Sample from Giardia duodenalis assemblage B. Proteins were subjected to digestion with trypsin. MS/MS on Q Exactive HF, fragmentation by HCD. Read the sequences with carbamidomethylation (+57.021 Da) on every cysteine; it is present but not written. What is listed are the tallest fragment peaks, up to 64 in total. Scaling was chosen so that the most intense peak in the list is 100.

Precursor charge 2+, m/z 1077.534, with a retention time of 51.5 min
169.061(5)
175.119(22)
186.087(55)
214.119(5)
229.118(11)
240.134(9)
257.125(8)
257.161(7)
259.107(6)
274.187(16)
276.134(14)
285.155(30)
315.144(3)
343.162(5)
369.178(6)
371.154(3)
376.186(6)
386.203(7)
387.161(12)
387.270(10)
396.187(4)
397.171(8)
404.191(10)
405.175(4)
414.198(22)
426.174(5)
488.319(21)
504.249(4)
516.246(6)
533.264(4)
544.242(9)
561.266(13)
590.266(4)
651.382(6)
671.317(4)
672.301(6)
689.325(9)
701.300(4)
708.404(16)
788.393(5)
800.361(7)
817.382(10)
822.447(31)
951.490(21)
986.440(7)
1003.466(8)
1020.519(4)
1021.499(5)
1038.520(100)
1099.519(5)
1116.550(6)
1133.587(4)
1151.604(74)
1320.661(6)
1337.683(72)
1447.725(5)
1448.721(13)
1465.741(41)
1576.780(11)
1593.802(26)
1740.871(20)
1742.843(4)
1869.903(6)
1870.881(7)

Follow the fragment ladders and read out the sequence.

Precursor m/z = 1077.534, charge = 2+, neutral mass = 2153.053 Da.

Reading the y ions from the C-terminus, with water plus a proton (19.018) as the start:
y1 175.119: +156.101 = R
y2 274.187: +99.068 = V
y3 387.270: +113.083 = L/I
y4 488.319: +101.049 = T
y5 651.382: +163.063 = Y
y6 708.404: +57.022 = G
y7 822.447: +114.043 = N
y8 951.490: +129.043 = E
y9 1038.520: +87.030 = S
y10 1151.604: +113.084 = L/I
y11 1337.683: +186.079 = W
y12 1465.741: +128.058 = Q
y13 1593.802: +128.061 = Q
y14 1740.871: +147.069 = F
y15 1869.903: +129.032 = E
Step from the last y ion to MH+: 284.16 = a gap, perhaps Q + R

The b series is read from the N-terminus and starts from a proton (1.007):
b2 186.087: +185.080 = a gap, perhaps A + N, or G + Q
b3 285.155: +99.068 = V
b4 414.198: +129.043 = E
b5 561.266: +147.068 = F
b6 689.325: +128.059 = Q
b7 817.382: +128.057 = Q
b8 1003.466: +186.084 = W
b9 1116.550: +113.084 = L/I

Putting the steps together: [185.080]VEFQQWLSENGYTLVR. This is not a full sequence. Any L could be I.

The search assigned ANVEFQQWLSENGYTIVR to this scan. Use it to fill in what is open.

185.080: AN, 185.080 by calculation
Total: 2153.054 Da calculated, 2153.053 Da from the precursor.

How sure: 0.99
Peak labels:
169.061  b2-NH3
175.119  y1
186.087  b2
214.119  int NV
229.118  int VE
257.125  int QQ
257.161  a3
274.187  y2
276.134  int FQ
285.155  b3
315.144  int QW
343.162  int NVE
376.186  int VEF
386.203  a4
387.270  y3
396.187  b4-H2O
397.171  b4-NH3
404.191  int FQQ
405.175  int EFQ
414.198  b4
488.319  y4
504.249  int VEFQ
516.246  int WLSE
544.242  b5-NH3
561.266  b5
651.382  y5
671.317  b6-H2O
672.301  b6-NH3
689.325  b6
708.404  y6
788.393  y13-H2O++
800.361  b7-NH3
817.382  b7
822.447  y7
951.490  y8
986.440  b8-NH3
1003.466  b8
1020.519  y9-H2O
1021.499  y9-NH3
1038.520  y9
1099.519  b9-NH3
1116.550  b9
1133.587  y10-H2O
1151.604  y10
1320.661  y11-NH3
1337.683  y11
1447.725  y12-H2O
1448.721  y12-NH3
1465.741  y12
1576.780  y13-NH3
1593.802  y13
1740.871  y14
1869.903  y15